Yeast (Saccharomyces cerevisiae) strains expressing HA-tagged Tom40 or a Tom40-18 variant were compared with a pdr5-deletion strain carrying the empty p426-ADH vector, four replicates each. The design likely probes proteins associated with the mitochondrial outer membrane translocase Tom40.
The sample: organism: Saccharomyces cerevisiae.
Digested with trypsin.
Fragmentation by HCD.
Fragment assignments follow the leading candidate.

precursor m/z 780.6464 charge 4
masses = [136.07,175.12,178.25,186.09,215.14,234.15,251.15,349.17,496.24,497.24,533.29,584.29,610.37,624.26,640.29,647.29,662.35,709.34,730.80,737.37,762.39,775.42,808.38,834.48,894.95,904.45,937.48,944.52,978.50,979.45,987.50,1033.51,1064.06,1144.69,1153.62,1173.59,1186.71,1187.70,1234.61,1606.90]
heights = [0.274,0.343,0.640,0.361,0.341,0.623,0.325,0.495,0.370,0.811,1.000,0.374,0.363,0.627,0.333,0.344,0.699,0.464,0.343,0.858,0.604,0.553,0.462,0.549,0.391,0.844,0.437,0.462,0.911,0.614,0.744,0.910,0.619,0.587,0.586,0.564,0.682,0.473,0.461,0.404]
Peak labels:
234.15 → y2+
349.17 → y3+
533.29 → y5+
662.35 → y6+
775.42 → y7+
904.45 → y8+
1033.51 → y9+
1064.06 → y20++
251.15 → b2+
737.37 → b8+
808.38 → b9+
497.24 → b11++
987.50 → b21++
978.50 → b21-H2O++
ID: HISGDGGLANAAAIAHPSFVSIEEIEAIDSK
Estimated probability: 90%
Modified residues: none; Molecular formula: C136H215N37O47; Monoisotopic mass: 3118.5571 Da; Precursor error: -0.2 ppm; Backbone bonds with an ion: 12 of 30; Termini: one end was not made by the enzyme